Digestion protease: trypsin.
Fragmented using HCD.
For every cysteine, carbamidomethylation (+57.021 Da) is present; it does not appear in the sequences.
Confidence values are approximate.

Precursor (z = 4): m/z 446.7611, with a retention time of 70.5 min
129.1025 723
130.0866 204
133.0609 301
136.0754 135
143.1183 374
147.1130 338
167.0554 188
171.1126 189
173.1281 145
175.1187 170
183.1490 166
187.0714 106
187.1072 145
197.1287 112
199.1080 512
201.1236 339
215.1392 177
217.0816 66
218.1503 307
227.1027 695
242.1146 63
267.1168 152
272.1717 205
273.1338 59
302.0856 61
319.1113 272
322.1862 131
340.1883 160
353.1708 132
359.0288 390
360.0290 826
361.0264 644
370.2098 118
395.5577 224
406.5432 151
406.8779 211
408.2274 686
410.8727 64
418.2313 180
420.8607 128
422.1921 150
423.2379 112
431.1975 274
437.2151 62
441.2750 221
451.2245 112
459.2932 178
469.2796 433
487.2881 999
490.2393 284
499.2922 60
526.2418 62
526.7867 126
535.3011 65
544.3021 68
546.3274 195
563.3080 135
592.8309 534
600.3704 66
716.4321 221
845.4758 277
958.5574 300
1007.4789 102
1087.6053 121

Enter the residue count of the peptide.
17 residues long.

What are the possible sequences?
KSATVIPEIEGIKAEAK
Confidence: 0.99

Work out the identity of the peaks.
b5 487.2881; y1-18 129.1025; y11(2+) 592.8309; b2-17 199.1080; b5-18 469.2796; y2-17 201.1236; y1 147.1130; y2 218.1503; y9 958.5574; y8 845.4758; y11(3+) 395.5577; y7 716.4321; y1-17 130.0866; y5 546.3274; y4 418.2313; a5 459.2932; internal IPE 340.1883; b11(2+) 563.3080; y10 1087.6053; b4-18 370.2098; y8(2+) 423.2379; y10(2+) 544.3021; b6 600.3704; y10-18(2+) 535.3011

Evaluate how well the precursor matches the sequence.
The mass error is +3.5 ppm, as the calculated m/z is 446.7596.

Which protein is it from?
Versican core protein (VCAN, P13611), residues 2698 to 2714.

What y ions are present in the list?
y1, y2, y4, y5, y7, y8, y9, y10 and y11.

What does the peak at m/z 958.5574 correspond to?
You are looking at y9 at m/z 958.5574, which corresponds to the last 9 residues (IEGIKAEAK), charge 1+.